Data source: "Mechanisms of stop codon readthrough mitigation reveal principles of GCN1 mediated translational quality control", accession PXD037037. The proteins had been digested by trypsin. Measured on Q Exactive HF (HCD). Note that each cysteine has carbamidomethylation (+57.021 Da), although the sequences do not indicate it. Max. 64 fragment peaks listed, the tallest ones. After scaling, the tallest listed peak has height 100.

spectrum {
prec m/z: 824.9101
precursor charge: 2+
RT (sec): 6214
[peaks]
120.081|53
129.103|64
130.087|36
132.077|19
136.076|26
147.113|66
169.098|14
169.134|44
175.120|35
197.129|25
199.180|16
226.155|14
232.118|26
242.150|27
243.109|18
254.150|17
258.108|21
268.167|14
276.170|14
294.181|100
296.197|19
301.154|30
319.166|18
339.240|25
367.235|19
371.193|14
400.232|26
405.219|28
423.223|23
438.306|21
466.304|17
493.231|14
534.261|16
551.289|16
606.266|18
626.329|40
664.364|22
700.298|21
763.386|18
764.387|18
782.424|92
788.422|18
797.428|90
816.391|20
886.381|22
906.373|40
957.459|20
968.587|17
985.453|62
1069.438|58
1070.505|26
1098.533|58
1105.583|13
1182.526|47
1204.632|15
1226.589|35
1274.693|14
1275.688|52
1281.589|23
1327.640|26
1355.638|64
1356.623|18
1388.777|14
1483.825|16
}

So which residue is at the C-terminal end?
Lysine, i.e. K.

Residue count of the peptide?
The peptide is 13 residues long.

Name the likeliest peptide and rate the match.
1. NQGERDWVLQEFK, 99%

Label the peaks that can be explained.
120.08  imm F
129.10  y1-H2O
130.09  y1-NH3
147.11  y1
243.11  b2
276.17  y2-H2O
294.18  y2
371.19  int(LQE)
405.22  y3-H2O
423.22  y3
493.23  b8(2+)
534.26  y4-NH3
551.29  y4
664.36  y5
700.30  b6
816.39  p-NH3(2+)
886.38  b7
957.46  a8
985.45  b8
1098.53  b9
1226.59  b10
1327.64  a11
1355.64  b11

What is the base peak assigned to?
The peak at m/z 294.181 is y2: the last 2 residues (FK), charge 1+.

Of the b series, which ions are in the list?
b2, b6, b7, b8, b9, b10 and b11.

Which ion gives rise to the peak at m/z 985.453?
The ion b8 accounts for m/z 985.453: the first 8 residues (NQGERDWV), charge 1+.

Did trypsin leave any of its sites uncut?
1; cleavage was missed after R5.